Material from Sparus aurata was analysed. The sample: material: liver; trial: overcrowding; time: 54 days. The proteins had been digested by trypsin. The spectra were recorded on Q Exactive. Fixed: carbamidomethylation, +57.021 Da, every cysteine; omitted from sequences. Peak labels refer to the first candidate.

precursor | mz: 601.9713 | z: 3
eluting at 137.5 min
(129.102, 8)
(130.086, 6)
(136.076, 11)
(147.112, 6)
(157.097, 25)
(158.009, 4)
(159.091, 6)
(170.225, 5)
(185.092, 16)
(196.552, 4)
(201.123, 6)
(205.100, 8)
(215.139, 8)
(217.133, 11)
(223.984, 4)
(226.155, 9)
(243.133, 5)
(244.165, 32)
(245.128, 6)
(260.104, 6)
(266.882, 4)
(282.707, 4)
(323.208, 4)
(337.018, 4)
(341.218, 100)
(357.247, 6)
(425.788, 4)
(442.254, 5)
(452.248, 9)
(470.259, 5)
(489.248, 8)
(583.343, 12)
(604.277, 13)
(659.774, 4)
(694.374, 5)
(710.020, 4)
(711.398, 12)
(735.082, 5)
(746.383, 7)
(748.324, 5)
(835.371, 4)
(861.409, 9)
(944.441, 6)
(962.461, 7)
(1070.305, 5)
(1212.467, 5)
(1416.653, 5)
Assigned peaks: {"y1-18": 129.102, "y1-17": 130.086, "y1": 147.112, "a2": 157.097, "b2": 185.092, "internal LT": 215.139, "internal PF-28": 217.133, "y2-18": 226.155, "internal LE": 243.133, "y2": 244.165, "internal PF": 245.128, "internal MQ": 260.104, "y3-18": 323.208, "y3": 341.218, "y4-18": 452.248, "y4": 470.259, "internal PPFF": 489.248, "y5": 583.343, "internal PPFFD": 604.277, "y6-17": 694.374, "y6": 711.398, "b7": 748.324, "b8": 861.409, "b9-18": 944.441, "b9": 962.461}
Sequence: SPPFFDGLTMQLEPPK
Estimated confidence: 99%
PTMs: none; Elemental formula: C84H126N18O24S; Share of listed intensity explained: 74%; Bond coverage: 10 of 15; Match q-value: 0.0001; Protein match: Cytoplasmic aconitate hydratase (ACO1, A0A671UBX0); Protein positions: 665-680; Species: Sparus aurata; Order not shown by the fragments: S1-P2, P3-G7